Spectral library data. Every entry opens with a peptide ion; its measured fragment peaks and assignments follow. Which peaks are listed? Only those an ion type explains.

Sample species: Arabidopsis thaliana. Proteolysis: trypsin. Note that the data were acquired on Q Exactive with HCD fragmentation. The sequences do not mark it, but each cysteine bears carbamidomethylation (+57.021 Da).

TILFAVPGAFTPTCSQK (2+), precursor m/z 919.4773
Mz 129.10, abundance 187, assignment y1-H2O / Mz 147.11, abundance 36, assignment y1 / Mz 187.14, abundance 110, assignment a2
Mz 197.13, abundance 37, assignment b2-H2O / Mz 215.14, abundance 194, assignment b2 / Mz 226.12, abundance 74, assignment internal PGA
Mz 268.17, abundance 36, assignment internal AVP / Mz 310.21, abundance 93, assignment b3-H2O / Mz 320.16, abundance 38, assignment internal AFT
Mz 328.23, abundance 85, assignment b3 / Mz 332.20, abundance 69, assignment internal LFA / Mz 415.24, abundance 116, assignment internal FAVP
Mz 457.28, abundance 75, assignment b4-H2O / Mz 475.30, abundance 52, assignment b4 / Mz 528.32, abundance 125, assignment b5-H2O
Mz 546.33, abundance 70, assignment b5 / Mz 597.29, abundance 58, assignment y11^2 / Mz 720.33, abundance 350, assignment y6
Mz 821.39, abundance 73, assignment y7 / Mz 1096.50, abundance 61, assignment y10 / Mz 1175.56, abundance 117, assignment y11-H2O
Mz 1193.56, abundance 999, assignment y11 / Mz 1292.65, abundance 56, assignment y12 / Mz 1363.69, abundance 101, assignment y13
Confidence: 99%